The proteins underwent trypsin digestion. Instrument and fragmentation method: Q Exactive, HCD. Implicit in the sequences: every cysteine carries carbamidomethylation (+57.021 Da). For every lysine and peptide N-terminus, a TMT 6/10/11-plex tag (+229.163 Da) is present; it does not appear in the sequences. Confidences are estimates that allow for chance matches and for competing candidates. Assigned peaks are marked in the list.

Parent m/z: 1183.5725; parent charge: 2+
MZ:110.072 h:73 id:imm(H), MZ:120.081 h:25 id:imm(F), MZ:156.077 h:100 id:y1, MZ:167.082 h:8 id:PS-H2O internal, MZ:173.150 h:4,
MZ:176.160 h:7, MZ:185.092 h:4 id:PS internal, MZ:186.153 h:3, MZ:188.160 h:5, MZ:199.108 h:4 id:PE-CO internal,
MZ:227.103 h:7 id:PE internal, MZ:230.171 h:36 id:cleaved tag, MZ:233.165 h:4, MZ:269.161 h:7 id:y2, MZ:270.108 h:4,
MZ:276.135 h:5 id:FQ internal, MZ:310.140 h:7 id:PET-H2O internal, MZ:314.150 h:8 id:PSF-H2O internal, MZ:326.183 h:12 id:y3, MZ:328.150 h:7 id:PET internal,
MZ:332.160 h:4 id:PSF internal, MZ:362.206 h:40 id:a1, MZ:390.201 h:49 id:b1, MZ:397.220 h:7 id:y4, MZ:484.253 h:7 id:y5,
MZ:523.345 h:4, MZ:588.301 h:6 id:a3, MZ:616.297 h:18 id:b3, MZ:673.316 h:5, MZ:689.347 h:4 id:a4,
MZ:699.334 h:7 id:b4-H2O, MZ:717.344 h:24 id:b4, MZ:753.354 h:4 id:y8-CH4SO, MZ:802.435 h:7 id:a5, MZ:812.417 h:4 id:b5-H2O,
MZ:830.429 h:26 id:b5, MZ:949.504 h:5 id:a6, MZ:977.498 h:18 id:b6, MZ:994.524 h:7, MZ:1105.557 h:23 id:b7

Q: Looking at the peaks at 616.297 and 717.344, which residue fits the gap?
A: The step is 101.047; threonine (T) has residue mass 101.048 and matches it.

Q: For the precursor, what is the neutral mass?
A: A neutral mass of 2365.130 Da follows from (m/z − 1.00728) × 2.

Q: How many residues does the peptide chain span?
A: Residue count: 19.

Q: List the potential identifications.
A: CPETLFQPSFIGM(ox)ESAGIH [highly likely]; alternatively CPETLFQP(ox)SFIGMESAGIH [less likely]